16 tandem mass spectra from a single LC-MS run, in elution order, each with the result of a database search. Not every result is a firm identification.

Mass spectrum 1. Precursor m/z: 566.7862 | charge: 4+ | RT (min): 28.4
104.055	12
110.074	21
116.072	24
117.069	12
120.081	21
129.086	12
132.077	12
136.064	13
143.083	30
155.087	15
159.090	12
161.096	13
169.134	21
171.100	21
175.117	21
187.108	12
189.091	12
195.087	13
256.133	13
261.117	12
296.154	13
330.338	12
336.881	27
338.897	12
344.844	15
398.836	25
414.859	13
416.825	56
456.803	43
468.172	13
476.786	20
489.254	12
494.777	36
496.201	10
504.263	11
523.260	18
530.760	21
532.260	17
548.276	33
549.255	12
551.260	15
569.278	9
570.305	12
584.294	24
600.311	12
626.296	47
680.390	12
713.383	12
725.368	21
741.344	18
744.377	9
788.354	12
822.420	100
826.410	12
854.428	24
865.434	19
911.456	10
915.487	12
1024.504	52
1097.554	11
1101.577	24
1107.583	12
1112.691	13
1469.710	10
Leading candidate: STIEERTPGAVATEPVGHEGAR
Estimated confidence: 60%
Observed mass: 2263.116 Da
Annotation: 175.117 -> y1+; 569.278 -> y5+; 626.296 -> y6+; 725.368 -> y7+; 822.420 -> y8+; 1024.504 -> b10-H2O+

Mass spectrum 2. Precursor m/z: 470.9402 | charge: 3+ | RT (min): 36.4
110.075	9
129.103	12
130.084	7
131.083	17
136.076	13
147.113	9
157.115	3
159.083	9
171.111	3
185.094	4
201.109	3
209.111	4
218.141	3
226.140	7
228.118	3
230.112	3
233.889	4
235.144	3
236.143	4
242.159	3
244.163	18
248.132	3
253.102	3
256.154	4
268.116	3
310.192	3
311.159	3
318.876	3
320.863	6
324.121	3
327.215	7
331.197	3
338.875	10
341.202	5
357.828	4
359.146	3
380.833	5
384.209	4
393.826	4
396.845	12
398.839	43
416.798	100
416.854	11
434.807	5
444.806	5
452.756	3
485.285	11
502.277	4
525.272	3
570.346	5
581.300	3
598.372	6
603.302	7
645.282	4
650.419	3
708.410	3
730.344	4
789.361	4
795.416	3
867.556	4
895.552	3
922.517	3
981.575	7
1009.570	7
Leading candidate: SAAVRIPITGSNPK
Estimated confidence: 90%
Mods: none; Cleavages seen: 6 of 13; Species: Corynebacterium glutamicum; Observed mass: 1409.799 Da
Annotation: 129.103 -> y1-H2O+; 130.084 -> y1-NH3+; 131.083 -> a2+; 147.113 -> y1+; 230.112 -> b3+; 244.163 -> y2+; 485.285 -> b5+; 598.372 -> b6+; 603.302 -> y6+

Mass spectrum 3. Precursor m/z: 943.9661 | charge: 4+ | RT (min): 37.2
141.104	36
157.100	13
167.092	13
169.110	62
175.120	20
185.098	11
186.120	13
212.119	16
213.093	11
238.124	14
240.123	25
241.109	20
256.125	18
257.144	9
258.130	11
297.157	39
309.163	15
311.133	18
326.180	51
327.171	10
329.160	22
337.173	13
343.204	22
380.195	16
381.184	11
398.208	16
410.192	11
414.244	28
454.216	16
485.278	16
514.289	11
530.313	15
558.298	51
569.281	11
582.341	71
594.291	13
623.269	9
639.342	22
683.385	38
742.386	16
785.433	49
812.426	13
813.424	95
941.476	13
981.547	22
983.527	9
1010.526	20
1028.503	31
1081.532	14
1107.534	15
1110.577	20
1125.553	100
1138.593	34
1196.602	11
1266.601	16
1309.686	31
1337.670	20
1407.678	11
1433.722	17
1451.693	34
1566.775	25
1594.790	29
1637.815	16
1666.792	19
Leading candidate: TRATQPSAPVEQAQEAPAQTSTAPASAPSEETPAAPAR
Estimated confidence: 90%
Mods: none; Cleavages seen: 18 of 37; Species: Corynebacterium glutamicum; Observed mass: 3771.835 Da
Annotation: 175.120 -> y1+; 297.157 -> int(PAQ); 326.180 -> y3-NH3+; 343.204 -> y3+; 398.208 -> b8-H2O++; 414.244 -> y4+; 485.278 -> y5+; 558.298 -> b5+; 582.341 -> y6+; 683.385 -> y7+; 742.386 -> b7+; 785.433 -> a8+; 812.426 -> y8+; 813.424 -> b8+; 941.476 -> y9+; 1028.503 -> y10+; 1081.532 -> y23-NH3++; 1107.534 -> y11-H2O+; 1125.553 -> y11+; 1138.593 -> b11+; 1196.602 -> y12+; 1266.601 -> y13-NH3+; 1309.686 -> a13+; 1337.670 -> b13+; 1407.678 -> b29-H2O++; 1433.722 -> y15-H2O+; 1451.693 -> y15+; 1594.790 -> b15+

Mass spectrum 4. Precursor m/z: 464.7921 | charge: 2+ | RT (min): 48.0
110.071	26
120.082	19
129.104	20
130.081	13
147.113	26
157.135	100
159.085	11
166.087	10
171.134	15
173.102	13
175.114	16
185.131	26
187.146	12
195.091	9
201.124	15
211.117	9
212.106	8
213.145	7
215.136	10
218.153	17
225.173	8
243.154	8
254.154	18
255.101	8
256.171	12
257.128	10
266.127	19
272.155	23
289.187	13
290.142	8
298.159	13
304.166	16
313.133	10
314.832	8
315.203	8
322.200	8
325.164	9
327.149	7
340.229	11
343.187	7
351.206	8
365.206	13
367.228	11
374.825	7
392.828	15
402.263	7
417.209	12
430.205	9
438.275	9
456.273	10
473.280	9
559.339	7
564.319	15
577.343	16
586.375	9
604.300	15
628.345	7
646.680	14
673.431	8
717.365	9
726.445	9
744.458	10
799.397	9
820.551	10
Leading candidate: AIASLALAAK
Estimated confidence: 99%
Mods: none; Cleavages seen: 6 of 9; Species: Corynebacterium glutamicum; Observed mass: 927.570 Da
Annotation: 129.104 -> y1-H2O+; 147.113 -> y1+; 157.135 -> a2+; 185.131 -> b2+; 201.124 -> y2-NH3+; 218.153 -> y2+; 272.155 -> y3-NH3+; 289.187 -> y3+; 438.275 -> b5-H2O+; 456.273 -> b5+; 673.431 -> y7+; 726.445 -> y8-H2O+; 744.458 -> y8+

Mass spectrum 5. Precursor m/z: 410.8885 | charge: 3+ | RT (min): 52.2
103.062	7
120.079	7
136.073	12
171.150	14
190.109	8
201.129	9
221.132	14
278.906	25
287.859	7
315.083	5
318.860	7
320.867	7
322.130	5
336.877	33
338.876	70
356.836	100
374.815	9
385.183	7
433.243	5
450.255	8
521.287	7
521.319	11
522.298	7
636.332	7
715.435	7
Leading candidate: VVADIPDAQFR
Estimated confidence: 60%
Observed mass: 1229.644 Da
Annotation: 120.079 -> imm F; 171.150 -> a2+; 450.255 -> y3+; 521.287 -> y4+

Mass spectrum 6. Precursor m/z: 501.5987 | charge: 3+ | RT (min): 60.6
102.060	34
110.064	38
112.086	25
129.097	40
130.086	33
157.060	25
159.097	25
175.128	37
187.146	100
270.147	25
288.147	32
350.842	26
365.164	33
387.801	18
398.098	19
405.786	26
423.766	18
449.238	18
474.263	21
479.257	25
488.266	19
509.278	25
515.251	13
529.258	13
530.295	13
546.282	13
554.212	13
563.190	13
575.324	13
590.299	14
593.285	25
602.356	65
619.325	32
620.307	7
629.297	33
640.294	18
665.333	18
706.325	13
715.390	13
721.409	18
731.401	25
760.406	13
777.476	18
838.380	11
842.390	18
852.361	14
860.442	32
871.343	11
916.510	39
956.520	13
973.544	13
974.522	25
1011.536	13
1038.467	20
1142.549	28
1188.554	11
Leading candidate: TIEWLEEKELGR
Estimated confidence: 90%
Mods: none; Cleavages seen: 4 of 11; Species: Corynebacterium glutamicum; Observed mass: 1501.774 Da
Annotation: 112.086 -> imm R-NH3; 187.146 -> a2+; 474.263 -> y4+; 602.356 -> y5+; 731.401 -> y6+; 860.442 -> y7+

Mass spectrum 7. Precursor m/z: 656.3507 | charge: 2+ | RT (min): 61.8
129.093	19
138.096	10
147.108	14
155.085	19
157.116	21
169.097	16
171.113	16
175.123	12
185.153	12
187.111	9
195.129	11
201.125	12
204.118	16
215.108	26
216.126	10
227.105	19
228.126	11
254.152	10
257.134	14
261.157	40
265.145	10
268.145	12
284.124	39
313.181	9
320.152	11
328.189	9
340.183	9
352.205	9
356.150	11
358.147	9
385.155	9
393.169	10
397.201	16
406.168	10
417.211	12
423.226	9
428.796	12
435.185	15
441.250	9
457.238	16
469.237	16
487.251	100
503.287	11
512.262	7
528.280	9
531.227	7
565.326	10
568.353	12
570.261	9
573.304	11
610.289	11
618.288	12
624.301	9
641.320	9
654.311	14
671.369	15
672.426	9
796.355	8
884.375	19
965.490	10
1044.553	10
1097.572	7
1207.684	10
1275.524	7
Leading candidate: IGPEMIAIPEGGK
Estimated confidence: 99%
Mods: none; Cleavages seen: 6 of 12; Species: Corynebacterium glutamicum; Observed mass: 1310.687 Da
Annotation: 171.113 -> b2+; 187.111 -> y2-NH3+; 261.157 -> y3+; 284.124 -> int(GPE); 340.183 -> int(IPE); 397.201 -> b4+; 469.237 -> y5-H2O+; 487.251 -> y5+; 641.320 -> b6+; 671.369 -> y7+; 1044.553 -> y10+

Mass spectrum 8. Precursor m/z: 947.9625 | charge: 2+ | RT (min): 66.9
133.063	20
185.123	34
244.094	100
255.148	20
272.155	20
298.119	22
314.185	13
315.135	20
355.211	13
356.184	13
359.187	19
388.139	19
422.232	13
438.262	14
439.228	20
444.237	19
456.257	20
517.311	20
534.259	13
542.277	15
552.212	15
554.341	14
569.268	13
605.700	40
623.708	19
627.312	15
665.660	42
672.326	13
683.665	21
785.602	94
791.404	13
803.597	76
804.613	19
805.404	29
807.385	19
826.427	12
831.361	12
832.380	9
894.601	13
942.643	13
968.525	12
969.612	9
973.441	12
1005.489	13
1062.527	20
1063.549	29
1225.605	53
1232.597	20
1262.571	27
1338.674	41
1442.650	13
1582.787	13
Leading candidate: DQALELYGAEYVSPSPR
Estimated confidence: 90%
Mods: none; Cleavages seen: 7 of 16; Species: Corynebacterium glutamicum; Observed mass: 1893.910 Da
Annotation: 244.094 -> b2+; 255.148 -> y2-NH3+; 315.135 -> b3+; 439.228 -> y4-NH3+; 456.257 -> y4+; 826.427 -> y15++; 1005.489 -> y9+; 1062.527 -> y10+; 1225.605 -> y11+; 1338.674 -> y12+

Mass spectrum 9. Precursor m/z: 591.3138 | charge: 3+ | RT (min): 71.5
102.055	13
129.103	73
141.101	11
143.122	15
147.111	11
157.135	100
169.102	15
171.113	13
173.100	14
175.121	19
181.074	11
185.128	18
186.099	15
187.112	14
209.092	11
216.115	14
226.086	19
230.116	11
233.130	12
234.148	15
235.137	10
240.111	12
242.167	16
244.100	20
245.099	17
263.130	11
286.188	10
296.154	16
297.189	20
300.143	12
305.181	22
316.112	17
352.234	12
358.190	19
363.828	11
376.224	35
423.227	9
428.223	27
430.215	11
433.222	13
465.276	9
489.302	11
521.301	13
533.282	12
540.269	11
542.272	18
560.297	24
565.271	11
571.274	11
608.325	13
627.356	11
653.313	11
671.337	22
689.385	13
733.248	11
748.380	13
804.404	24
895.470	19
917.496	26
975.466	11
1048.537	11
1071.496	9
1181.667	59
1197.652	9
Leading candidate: AINEPAKMIDEAIAASK
Estimated confidence: 99%
Mods: none; Cleavages seen: 10 of 16; Species: Corynebacterium glutamicum; Observed mass: 1770.920 Da
Annotation: 102.055 -> imm E; 129.103 -> y1-H2O+; 147.111 -> y1+; 157.135 -> a2+; 185.128 -> b2+; 234.148 -> y2+; 305.181 -> y3+; 316.112 -> int(DEA); 376.224 -> y4+; 428.223 -> b8++; 489.302 -> y5+; 533.282 -> b10-H2O++; 542.272 -> b10++; 689.385 -> y7+; 804.404 -> y8+; 917.496 -> y9+; 1048.537 -> y10+

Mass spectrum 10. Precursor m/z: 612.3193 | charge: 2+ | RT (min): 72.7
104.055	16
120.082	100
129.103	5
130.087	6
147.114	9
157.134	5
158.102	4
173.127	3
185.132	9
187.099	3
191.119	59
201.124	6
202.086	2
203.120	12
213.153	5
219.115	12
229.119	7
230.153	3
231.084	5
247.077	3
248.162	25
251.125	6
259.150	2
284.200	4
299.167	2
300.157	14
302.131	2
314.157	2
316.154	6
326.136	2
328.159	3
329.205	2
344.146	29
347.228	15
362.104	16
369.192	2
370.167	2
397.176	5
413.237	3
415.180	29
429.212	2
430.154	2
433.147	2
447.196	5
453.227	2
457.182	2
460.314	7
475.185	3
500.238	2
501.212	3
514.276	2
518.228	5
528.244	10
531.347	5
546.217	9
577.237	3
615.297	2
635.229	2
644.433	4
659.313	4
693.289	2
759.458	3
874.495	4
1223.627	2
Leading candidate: AFMDDLAIVTK
Estimated confidence: 99%
Mods: none; Cleavages seen: 9 of 10; Species: Corynebacterium glutamicum; Observed mass: 1222.624 Da
Annotation: 104.055 -> imm M; 120.082 -> imm F; 129.103 -> y1-H2O+; 130.087 -> y1-NH3+; 147.114 -> y1+; 173.127 -> int(VT-CO); 191.119 -> a2+; 201.124 -> int(VT); 219.115 -> b2+; 229.119 -> int(DL); 230.153 -> y2-H2O+; 247.077 -> int(MD); 248.162 -> y2+; 300.157 -> int(DLA); 344.146 -> int(DDL); 347.228 -> y3+; 362.104 -> int(MDD); 413.237 -> int(DLAI); 415.180 -> int(DDLA); 460.314 -> y4+; 475.185 -> int(MDDL); 531.347 -> y5+; 644.433 -> y6+; 693.289 -> b6+; 759.458 -> y7+; 874.495 -> y8+; 1223.627 -> p+

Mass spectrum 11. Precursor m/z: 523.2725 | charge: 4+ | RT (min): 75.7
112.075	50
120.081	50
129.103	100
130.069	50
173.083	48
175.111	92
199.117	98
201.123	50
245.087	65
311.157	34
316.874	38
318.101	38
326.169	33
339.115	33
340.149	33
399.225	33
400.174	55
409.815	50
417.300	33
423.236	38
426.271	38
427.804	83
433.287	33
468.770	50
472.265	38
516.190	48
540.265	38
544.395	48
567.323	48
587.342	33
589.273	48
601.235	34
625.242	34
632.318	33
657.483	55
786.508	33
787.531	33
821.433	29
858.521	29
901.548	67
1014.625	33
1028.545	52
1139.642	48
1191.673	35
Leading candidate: LSGSDDWVTDLDELKKLR
Estimated confidence: 90%
Mods: none; Cleavages seen: 6 of 17; Species: Corynebacterium glutamicum; Observed mass: 2089.061 Da
Annotation: 201.123 -> b2+; 544.395 -> y4+; 657.483 -> y5+; 786.508 -> y6+; 901.548 -> y7+; 1014.625 -> y8+

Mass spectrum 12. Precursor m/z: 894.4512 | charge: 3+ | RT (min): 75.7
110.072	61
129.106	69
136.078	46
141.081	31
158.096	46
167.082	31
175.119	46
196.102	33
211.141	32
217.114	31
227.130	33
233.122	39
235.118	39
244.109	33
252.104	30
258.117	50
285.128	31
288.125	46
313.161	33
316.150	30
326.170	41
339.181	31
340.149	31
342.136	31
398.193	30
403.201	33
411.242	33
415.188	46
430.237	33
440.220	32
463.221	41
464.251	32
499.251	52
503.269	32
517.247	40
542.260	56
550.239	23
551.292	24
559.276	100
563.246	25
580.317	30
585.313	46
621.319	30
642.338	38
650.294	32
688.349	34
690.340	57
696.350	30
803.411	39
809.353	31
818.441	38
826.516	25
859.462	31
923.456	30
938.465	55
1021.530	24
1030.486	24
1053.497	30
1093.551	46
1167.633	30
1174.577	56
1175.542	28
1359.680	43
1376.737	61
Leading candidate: GAGVSMPYKSDVIPLIDELHPSAER
Estimated confidence: 90%
Mods: none; Cleavages seen: 6 of 24; Species: Corynebacterium glutamicum; Observed mass: 2680.332 Da
Annotation: 110.072 -> imm H; 136.078 -> imm Y; 175.119 -> y1+; 542.260 -> y5-NH3+; 559.276 -> y5+; 696.350 -> y6+; 938.465 -> y8+; 1053.497 -> y9+; 1174.577 -> b12-H2O+; 1175.542 -> b12-NH3+; 1359.680 -> y12-NH3+; 1376.737 -> y12+

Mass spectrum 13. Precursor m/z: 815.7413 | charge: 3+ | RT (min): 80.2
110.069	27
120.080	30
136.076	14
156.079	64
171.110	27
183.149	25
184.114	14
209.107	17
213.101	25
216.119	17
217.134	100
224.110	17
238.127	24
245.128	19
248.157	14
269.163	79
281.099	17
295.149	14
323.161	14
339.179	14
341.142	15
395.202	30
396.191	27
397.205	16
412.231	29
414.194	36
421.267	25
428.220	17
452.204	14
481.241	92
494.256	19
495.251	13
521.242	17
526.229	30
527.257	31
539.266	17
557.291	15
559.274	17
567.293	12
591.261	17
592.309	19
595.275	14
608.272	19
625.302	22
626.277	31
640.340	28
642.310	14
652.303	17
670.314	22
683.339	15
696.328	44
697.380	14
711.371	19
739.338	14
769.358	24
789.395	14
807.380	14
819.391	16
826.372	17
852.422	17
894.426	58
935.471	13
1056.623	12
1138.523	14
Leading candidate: SGPPAEMVGIGTPLPFPTSQPDIH
Estimated confidence: 90%
Mods: none; Cleavages seen: 7 of 23; Species: Corynebacterium glutamicum; Observed mass: 2444.202 Da
Annotation: 110.069 -> imm H; 120.080 -> imm F; 156.079 -> y1+; 269.163 -> y2+; 481.241 -> y4+; 521.242 -> b6-H2O+; 526.229 -> int(PPAEM); 625.302 -> int(PPAEMV); 626.277 -> int(PTSQPD); 696.328 -> y6+; 769.358 -> b8+; 826.372 -> b9+; 894.426 -> y8+

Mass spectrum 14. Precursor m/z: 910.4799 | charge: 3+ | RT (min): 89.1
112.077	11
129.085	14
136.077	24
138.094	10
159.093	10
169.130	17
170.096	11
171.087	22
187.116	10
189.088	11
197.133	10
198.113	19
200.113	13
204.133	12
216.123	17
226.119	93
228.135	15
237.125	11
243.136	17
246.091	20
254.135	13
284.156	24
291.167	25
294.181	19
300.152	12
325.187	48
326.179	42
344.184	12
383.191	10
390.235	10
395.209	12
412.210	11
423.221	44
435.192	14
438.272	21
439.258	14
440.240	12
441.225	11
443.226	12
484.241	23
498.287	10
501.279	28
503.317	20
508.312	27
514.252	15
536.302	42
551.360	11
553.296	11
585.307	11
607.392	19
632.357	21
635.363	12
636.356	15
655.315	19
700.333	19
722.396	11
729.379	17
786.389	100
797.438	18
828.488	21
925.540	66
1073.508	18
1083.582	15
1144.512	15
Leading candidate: STLETWPQVIINTYGTPPVELVSGK
Estimated confidence: 90%
Mods: none; Cleavages seen: 8 of 24; Species: Corynebacterium glutamicum; Observed mass: 2728.418 Da
Annotation: 136.077 -> imm Y; 159.093 -> imm W; 189.088 -> b2+; 204.133 -> y2+; 284.156 -> b3-H2O+; 291.167 -> y3+; 294.181 -> int(PPV); 325.187 -> int(PQV); 344.184 -> int(TLE); 390.235 -> y4+; 438.272 -> int(PQVI); 439.258 -> int(PVEL); 503.317 -> y5+; 514.252 -> b5-H2O+; 632.357 -> y6+; 700.333 -> b6-H2O+; 828.488 -> y8+; 925.540 -> y9+

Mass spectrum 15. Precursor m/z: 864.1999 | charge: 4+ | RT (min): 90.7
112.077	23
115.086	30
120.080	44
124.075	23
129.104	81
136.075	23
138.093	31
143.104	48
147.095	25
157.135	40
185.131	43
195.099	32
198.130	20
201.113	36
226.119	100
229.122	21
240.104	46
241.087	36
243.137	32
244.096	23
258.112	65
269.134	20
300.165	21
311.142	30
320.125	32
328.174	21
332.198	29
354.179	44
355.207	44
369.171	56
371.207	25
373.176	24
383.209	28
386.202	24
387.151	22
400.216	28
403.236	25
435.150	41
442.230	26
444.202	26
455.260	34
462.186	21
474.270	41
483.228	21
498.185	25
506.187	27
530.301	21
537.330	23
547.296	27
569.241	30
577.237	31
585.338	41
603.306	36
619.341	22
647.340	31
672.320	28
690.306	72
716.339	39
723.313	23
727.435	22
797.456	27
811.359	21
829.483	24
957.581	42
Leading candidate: LAADGFDIAVADLPQQEEQAAETIKLIEAAGQK
Estimated confidence: 90%
Mods: none; Cleavages seen: 9 of 32; Species: Corynebacterium glutamicum; Observed mass: 3452.770 Da
Annotation: 120.080 -> imm F; 129.104 -> y1-H2O+; 138.093 -> y2++; 157.135 -> a2+; 185.131 -> b2+; 229.122 -> y5-NH3++; 244.096 -> int(ADG); 258.112 -> int(AAD); 320.125 -> int(DGF); 332.198 -> y3+; 354.179 -> int(PQQ); 373.176 -> int(AAET); 386.202 -> y4-NH3+; 387.151 -> int(QEE); 403.236 -> y4+; 474.270 -> y5+; 603.306 -> y6+; 690.306 -> b7+; 829.483 -> y8+; 957.581 -> y9+

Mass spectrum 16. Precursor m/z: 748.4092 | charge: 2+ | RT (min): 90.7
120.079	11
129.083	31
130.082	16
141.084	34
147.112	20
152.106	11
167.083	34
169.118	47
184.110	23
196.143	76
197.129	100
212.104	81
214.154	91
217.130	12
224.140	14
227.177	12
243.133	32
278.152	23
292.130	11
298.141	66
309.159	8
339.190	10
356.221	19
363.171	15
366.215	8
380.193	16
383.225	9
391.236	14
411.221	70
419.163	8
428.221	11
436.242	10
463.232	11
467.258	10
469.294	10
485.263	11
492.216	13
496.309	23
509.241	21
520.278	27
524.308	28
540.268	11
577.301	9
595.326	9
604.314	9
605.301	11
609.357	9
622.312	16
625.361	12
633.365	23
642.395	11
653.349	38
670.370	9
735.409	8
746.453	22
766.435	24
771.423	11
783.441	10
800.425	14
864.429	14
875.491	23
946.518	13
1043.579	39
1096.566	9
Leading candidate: QLPNPAELLELMK
Estimated confidence: 99%
Mods: none; Cleavages seen: 9 of 12; Species: Corynebacterium glutamicum; Observed mass: 1494.804 Da
Annotation: 147.112 -> y1+; 214.154 -> a2+; 224.140 -> b2-H2O+; 278.152 -> y2+; 298.141 -> int(PAE); 380.193 -> int(PNPA); 391.236 -> y3+; 411.221 -> int(PAEL); 485.263 -> int(ELLE); 520.278 -> y4+; 524.308 -> int(PAELL); 604.314 -> b6-NH3+; 633.365 -> y5+; 653.349 -> int(PAELLE); 746.453 -> y6+; 875.491 -> y7+; 946.518 -> y8+; 1043.579 -> y9+

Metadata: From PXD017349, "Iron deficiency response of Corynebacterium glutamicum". Species: Corynebacterium glutamicum ATCC 13032. The study examines how the soil bacterium Corynebacterium glutamicum adjusts its proteome to iron limitation during growth in glucose minimal medium. Wild-type cells were grown with regular (36 µM) or low (1 µM) iron in biological triplicates, with technical replicates, and harvested in late exponential phase. They were analysed by shotgun nanoLC-MS/MS and SWATH-MS quantification. Recorded for this sample: strain: ATCC 13032; genotype: wild type; material: cells; medium: glucose minimal medium; time: late exponential phase; treatment: regular iron; dose: 36 µM iron. The peptides come from proteins digested with trypsin. Acquisition was done on TripleTOF 6600.